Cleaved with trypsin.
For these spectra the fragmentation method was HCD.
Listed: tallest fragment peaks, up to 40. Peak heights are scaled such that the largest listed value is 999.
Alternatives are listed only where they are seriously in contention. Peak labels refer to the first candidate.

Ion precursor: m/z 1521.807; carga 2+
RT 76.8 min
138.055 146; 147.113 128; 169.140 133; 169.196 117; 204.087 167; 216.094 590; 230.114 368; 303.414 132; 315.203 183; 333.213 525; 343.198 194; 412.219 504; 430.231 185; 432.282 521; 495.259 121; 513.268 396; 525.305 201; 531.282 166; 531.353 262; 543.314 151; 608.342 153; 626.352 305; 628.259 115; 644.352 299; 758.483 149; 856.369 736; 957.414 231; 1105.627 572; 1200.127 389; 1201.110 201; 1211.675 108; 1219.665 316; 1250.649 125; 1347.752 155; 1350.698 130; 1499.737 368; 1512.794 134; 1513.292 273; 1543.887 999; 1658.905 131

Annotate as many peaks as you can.
1543.887 -> y14 | 1105.627 -> y10 | 333.213 -> y3 | 432.282 -> y4 | 412.219 -> b5-H2O | 1200.127 -> y22²⁺ | 230.114 -> b3 | 1499.737 -> b15 | 1219.665 -> y11 | 626.352 -> b7-H2O | 1513.292 -> p-NH3²⁺ | 531.353 -> y5 | 525.305 -> b6-H2O | 343.198 -> b4 | 430.231 -> b5 | 315.203 -> y3-H2O | 1347.752 -> y12 | 543.314 -> b6 | 758.483 -> y7 | 1512.794 -> p-H2O²⁺ | 1658.905 -> y15 | 1350.698 -> y25²⁺ | 147.113 -> y1 | 1250.649 -> y23²⁺ | 628.259 -> internal PEGSQE

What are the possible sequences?
1. TGAISLTPEGSQELDPVKNPSYNLVVSVK - high

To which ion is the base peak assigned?
That's y14 at m/z 1543.887, in other words the last 14 residues (PVKNPSYNLVVSVK), charge 1+.

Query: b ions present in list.
b3, b4, b5, b6 and b15.

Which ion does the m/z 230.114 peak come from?
m/z 230.114 is b3: the first 3 residues (TGA), charge 1+.

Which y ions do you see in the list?
y1, y3, y4, y5, y7, y10, y11, y12, y14, y15, y22, y23 and y25.